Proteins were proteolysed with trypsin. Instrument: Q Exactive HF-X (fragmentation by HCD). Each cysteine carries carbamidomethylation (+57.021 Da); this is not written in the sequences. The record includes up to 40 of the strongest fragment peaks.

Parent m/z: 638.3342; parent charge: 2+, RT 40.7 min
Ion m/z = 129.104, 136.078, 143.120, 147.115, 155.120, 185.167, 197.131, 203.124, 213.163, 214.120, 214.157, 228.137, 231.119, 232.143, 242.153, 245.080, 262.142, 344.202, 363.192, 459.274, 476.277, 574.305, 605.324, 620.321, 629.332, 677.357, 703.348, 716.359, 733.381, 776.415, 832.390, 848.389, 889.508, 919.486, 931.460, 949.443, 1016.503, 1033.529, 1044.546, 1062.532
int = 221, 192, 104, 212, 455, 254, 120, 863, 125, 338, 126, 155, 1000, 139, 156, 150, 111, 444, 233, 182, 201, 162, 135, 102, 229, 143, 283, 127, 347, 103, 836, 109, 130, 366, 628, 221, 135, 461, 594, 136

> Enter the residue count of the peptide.
11 amino acid residues.

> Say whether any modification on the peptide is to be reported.
No modifications to list.

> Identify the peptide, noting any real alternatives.
* QLDELSNEISK, highly likely, 90%

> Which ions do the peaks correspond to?
y1-H2O: 129.104
y1: 147.115
a2: 214.157
b2: 242.153
y4: 476.277
y10++: 574.305
precursor-H2O++: 629.332
y6: 677.357
y8: 919.486
y9-H2O: 1016.503
Apparently also in the isolation window: VMLVEEDQVGR, 2+, precursor 637.83. Ions: b2 231.119, y2 232.143, b3 344.202, y4 459.274, y6 703.348, y7 832.390, y8 931.460, y9 1044.546